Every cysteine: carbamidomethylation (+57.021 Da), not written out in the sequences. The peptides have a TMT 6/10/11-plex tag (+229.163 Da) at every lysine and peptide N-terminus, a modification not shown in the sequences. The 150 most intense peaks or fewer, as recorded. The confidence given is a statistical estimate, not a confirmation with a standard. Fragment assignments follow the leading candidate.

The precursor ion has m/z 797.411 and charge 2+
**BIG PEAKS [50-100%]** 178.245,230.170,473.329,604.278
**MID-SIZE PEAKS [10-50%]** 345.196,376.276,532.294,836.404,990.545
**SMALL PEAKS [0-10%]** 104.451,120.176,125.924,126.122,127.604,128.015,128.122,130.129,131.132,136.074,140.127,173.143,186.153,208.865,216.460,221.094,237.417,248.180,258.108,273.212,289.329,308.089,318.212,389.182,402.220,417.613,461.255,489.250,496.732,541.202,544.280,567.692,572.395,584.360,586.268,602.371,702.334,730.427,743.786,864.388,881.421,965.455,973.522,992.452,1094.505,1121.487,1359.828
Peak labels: [(126.122, "tag reporter"), (128.122, "tag reporter"), (130.129, "tag reporter"), (131.132, "tag reporter"), (136.074, "Y immonium"), (230.170, "intact tag"), (258.108, "internal-QE"), (345.196, "b1"), (376.276, "y1"), (389.182, "internal-PYQ"), (402.220, "b2"), (461.255, "a3"), (473.329, "y2"), (489.250, "b3"), (544.280, "y7-H2O++"), (584.360, "y3-H2O"), (586.268, "b4-H2O"), (602.371, "y3"), (604.278, "b4"), (730.427, "y4"), (836.404, "a6"), (864.388, "b6"), (973.522, "y6-NH3"), (990.545, "y6"), (992.452, "b7"), (1121.487, "b8")]
Best hit: DGSDPYQEPK
Confidence: 99%
Other contenders: none
Modified residues: only the fixed ones; Theoretical neutral mass: 1592.8088 Da; Explained intensity: 64%; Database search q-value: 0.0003; Protein: Ethanolamine-phosphate cytidylyltransferase (PCYT2, Q99447); Protein positions: 317-326; Taxon: Homo sapiens; Precursor neutral mass: 1592.807 Da; Residues the ladder does not order: P5-Y6

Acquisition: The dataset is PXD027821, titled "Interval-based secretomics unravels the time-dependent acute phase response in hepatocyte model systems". The origin of the sample is Homo sapiens. Experimental condition: material: secretome (cell culture supernatant). The protein sample was treated with trypsin for digestion. Instrument used: Q Exactive.